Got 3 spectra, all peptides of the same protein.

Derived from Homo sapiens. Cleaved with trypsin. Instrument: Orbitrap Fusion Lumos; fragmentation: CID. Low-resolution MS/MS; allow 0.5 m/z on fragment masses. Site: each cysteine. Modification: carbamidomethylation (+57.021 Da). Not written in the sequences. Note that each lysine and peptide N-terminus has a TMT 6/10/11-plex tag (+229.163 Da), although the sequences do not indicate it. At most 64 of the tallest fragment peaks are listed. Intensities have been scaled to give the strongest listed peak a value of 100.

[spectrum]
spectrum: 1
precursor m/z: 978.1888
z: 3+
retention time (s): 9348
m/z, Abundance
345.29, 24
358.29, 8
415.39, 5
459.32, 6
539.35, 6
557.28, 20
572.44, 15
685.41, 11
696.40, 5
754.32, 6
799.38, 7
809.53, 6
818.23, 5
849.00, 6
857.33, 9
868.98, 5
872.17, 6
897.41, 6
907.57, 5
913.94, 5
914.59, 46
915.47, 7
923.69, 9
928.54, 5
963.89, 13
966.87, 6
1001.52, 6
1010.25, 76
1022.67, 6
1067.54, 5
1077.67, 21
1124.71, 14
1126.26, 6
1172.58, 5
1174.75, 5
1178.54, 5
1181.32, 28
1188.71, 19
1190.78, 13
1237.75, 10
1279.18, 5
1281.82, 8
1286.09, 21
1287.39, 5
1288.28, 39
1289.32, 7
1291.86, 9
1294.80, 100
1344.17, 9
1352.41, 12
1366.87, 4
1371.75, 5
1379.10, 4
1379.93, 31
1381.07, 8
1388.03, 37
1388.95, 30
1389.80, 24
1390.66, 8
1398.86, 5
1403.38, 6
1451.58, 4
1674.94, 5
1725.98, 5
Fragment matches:
345.29 y3
557.28 y5
872.17 y15++
928.54 y16++
1010.25 y17++
1067.54 y18++
1124.71 y19++
1181.32 y20++
1288.28 y22++
358.29 b1
459.32 b2
572.44 b3
685.41 b4
914.59 b6
1077.67 b7
1190.78 b8
1291.86 b9
818.23 b12++
1188.71 b18++
1294.80 b20++
1344.17 b21++
1379.93 b22++
696.40 y6-NH3
1022.67 y9-NH3
1281.82 y11-NH3
1725.98 y15-NH3
1279.18 y22-H2O++
1286.09 b20-H2O++ or b20-NH3++
915.47 b6 isotope
Candidates, best first:
1) QTILNDYITSQQMQVNLRPDVAR | 99%

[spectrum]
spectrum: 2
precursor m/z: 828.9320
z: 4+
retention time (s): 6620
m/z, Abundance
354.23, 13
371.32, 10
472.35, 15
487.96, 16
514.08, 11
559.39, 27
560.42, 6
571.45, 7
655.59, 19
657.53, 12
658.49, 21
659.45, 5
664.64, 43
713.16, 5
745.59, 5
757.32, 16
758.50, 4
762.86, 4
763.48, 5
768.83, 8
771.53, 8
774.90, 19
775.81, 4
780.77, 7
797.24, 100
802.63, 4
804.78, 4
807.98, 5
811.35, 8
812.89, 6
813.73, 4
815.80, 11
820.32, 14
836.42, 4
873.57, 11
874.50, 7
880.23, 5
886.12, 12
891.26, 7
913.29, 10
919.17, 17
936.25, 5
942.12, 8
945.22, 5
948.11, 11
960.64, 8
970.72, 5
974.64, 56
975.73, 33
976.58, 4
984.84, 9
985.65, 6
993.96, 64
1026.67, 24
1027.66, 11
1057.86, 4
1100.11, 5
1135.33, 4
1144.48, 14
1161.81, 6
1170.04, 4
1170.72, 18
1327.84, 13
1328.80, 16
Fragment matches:
371.32 y3
559.39 y5
771.53 y7
1026.67 y10
514.08 y10++
802.63 y15++
945.22 y18++
993.96 y19++
1057.86 y20++
571.45 b3
745.59 b5
873.57 b6
974.64 b7
487.96 b7++
1327.84 b10
664.64 b10++
1144.48 b19++
354.23 y3-NH3
984.84 y19-H2O++
970.72 b16-H2O++
1135.33 b19-H2O++
472.35 y4 or b2
658.49 y6 or b4
560.42 y5 isotope
874.50 b6 isotope
975.73 b7 isotope
1027.66 y10 isotope
Candidates, best first:
1) NQVSSQTPQQPPTSTFQNSPSALVSTPVR | 99%

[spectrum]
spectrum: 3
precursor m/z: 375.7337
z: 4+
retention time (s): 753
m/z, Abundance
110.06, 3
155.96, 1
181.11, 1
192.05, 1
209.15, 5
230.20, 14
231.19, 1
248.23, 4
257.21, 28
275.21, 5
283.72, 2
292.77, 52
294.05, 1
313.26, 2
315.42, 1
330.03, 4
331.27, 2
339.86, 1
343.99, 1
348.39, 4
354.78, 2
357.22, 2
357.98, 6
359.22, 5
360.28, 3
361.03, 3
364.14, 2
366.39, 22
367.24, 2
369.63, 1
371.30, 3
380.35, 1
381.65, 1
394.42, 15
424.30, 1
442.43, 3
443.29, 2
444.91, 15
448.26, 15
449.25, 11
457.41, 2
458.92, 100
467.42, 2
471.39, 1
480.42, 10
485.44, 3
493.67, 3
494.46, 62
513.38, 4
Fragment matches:
513.38 y2
257.21 y2++
292.77 y3++
394.42 b3++
458.92 b4++
494.46 b5++
448.26 y6-H2O++
110.06 Imm-H
Candidates, best first:
1) KAEEAHK | 95%

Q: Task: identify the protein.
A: Nuclear receptor corepressor 1 (NCOR1, O75376).